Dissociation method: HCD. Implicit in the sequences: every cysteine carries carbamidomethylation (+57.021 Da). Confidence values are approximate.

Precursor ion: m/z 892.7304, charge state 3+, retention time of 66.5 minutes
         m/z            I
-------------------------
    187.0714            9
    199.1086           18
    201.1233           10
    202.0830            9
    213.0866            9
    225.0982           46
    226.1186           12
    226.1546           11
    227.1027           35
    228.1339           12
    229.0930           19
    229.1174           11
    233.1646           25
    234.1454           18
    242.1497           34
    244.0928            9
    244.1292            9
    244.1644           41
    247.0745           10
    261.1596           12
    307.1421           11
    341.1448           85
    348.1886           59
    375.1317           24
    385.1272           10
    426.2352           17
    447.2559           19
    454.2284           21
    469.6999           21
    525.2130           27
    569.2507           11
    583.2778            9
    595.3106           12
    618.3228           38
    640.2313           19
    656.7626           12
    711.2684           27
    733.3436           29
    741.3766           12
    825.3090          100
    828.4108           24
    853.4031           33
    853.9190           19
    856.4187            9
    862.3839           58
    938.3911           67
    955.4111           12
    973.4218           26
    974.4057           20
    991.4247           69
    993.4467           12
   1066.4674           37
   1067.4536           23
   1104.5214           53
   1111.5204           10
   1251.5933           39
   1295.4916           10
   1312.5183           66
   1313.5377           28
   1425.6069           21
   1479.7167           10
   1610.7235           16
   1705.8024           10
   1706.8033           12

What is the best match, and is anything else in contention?
SAHDNDANLQMDIFLEEDGNVNSK (0.98)

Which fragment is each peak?
y2 at 234.1454, y3 at 348.1886, y4 at 447.2559, y6 at 618.3228, y7 at 733.3436, y8 at 862.3839, y9 at 991.4247, y10 at 1104.5214, y11 at 1251.5933, y13 at 1479.7167, y14 at 1610.7235, b5 at 525.2130, b6 at 640.2313, b7 at 711.2684, b8 at 825.3090, b9 at 938.3911, b9^2 at 469.6999, b10 at 1066.4674, b12 at 1312.5183, b12^2 at 656.7626, b13 at 1425.6069, y9-H2O at 973.4218, y9-NH3 at 974.4057, b12-NH3 at 1295.4916, int. DA at 187.0714, int. DI-CO at 201.1233, int. NS at 202.0830, int. NL at 228.1339, int. DI at 229.1174, int. IF-CO at 233.1646, int. LQ at 242.1497, int. MD at 247.0745, int. IF at 261.1596, int. QMD at 375.1317

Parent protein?
Coagulation factor XIII A chain (F13A1, P00488), residues 341 to 364.

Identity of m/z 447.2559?
m/z 447.2559, ion y4, the last 4 residues (VNSK), charge 1+.

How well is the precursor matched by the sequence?
Compared with the calculated m/z (892.7329), the error amounts to -2.8 ppm.